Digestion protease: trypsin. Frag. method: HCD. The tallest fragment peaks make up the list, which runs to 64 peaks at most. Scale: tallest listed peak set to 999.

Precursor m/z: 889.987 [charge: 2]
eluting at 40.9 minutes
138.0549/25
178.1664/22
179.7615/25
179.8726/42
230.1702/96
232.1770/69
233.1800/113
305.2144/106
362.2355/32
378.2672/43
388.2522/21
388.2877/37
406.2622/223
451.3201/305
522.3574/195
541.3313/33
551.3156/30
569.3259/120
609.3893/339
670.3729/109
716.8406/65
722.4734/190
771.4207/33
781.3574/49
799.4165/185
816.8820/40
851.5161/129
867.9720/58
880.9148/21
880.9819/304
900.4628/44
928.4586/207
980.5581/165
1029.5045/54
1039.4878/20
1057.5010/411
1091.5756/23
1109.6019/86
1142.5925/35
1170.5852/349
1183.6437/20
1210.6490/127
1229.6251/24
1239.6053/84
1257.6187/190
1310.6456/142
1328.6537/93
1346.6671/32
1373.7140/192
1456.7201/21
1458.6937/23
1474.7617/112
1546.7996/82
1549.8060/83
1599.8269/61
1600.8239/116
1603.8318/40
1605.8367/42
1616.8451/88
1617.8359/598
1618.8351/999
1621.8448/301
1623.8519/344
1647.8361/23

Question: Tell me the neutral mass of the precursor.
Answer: Using (m/z − 1.00728) × 2, the mass is 1777.959 Da.

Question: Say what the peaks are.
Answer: y1 = 451.3201, y2 = 522.3574, y3 = 609.3893, y4 = 722.4734, y5 = 851.5161, y6 = 980.5581, y7 = 1109.6019, y8 = 1210.6490, y9 = 1373.7140, b1 = 406.2622, b2 = 569.3259, b3 = 670.3729, b4 = 799.4165, b5 = 928.4586, b6 = 1057.5010, b7 = 1170.5852, b8 = 1257.6187, b9 = 1328.6537, b2-H2O = 551.3156, b6-H2O = 1039.4878, b8-H2O = 1239.6053, b9-H2O = 1310.6456, a1 = 378.2672, a2 = 541.3313, a4 = 771.4207, a5 = 900.4628, a6 = 1029.5045, a7 = 1142.5925, a8 = 1229.6251, precursor-H2O++ = 880.9819, cleaved tag = 305.2144

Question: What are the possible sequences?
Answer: {"[TMTpro]-TYTEEELSAK[TMTpro]": "99%"}

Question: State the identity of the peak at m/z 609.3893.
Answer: The ion y3 gives the peak at m/z 609.3893; it corresponds to the last 3 residues (SAK), charge 1+.

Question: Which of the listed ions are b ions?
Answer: b1, b2, b3, b4, b5, b6, b7, b8 and b9.

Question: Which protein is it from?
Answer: [F-actin]-monooxygenase MICAL3 (Mical3, Q8CJ19), residues 1809 to 1818.